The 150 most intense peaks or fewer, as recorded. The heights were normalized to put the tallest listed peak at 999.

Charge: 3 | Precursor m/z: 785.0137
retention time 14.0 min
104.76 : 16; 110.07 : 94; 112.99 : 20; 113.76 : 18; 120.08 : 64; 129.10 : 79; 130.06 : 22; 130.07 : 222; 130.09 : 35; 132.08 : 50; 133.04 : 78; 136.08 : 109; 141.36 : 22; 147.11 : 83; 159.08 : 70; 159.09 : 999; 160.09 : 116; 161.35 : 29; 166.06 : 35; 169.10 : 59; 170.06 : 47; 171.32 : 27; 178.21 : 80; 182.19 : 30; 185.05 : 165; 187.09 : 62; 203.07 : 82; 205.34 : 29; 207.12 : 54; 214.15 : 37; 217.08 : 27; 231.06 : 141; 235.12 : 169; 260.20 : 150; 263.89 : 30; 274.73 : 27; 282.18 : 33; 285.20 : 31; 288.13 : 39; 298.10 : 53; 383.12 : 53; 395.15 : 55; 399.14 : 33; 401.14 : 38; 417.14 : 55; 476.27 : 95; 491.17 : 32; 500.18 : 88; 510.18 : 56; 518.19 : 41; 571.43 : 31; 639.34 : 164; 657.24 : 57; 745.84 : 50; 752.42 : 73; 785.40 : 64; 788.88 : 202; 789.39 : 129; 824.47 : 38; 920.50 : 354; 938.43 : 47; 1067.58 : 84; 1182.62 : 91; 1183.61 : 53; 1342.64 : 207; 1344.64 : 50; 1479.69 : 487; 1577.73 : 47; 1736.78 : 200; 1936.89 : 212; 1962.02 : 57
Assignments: 147.11 [y1 +K] | 260.20 [y2 +L] | 476.27 [y4 +SE] | 639.34 [y5 +Y] | 752.42 [y6 +L] | 920.50 [y8 +PA] | 1067.58 [y9 +F] | 1182.62 [y10 +D] | 1342.64 [y11 +C(cam)] | 1479.69 [y12 +H] | 788.88 [y13(2+) +P] | 1736.78 [y14 +C(cam)] | 1936.89 [y16 +TV] | 231.06 [b2 +DD] | 417.14 [b3 +W] | 518.19 [b4 +T] | 129.10 [y1-18] | 130.09 [y1-17] | 399.14 [b3-18] | 500.18 [b4-18] | 203.07 [a2] | 169.10 [int(PA)] | 207.12 [int(PH-28)] | 217.08 [int(SE)] | 235.12 [int(PH)] | 282.18 [int(PAL)] | 288.13 [int(WT)] | 298.10 [int(HC(cam))] | 395.15 [int(C(cam)PH)] | 510.18 [int(PHC(cam)D)] | 657.24 [int(PHC(cam)DF)] | 110.07 [imm. H] | 120.08 [imm. F] | 133.04 [imm. C(cam)] | 136.08 [imm. Y] | 159.09 [imm. W] | 160.09 [imm. W M+1]
Leading candidate: DDWTVC(cam)PHC(cam)DFPALYSELK - 0.99
Elemental formula: C105H149N25O33S2
Theoretical neutral mass: 2352.0191 Da
Measured neutral mass: 2352.019 Da
Residues whose order the peaks leave open: P12-A13, S16-E17

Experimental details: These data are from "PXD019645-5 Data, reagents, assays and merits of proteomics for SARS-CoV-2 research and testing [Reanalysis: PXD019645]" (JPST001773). Digestion: trypsin. The experiment used Orbitrap Fusion Lumos as its mass spectrometer.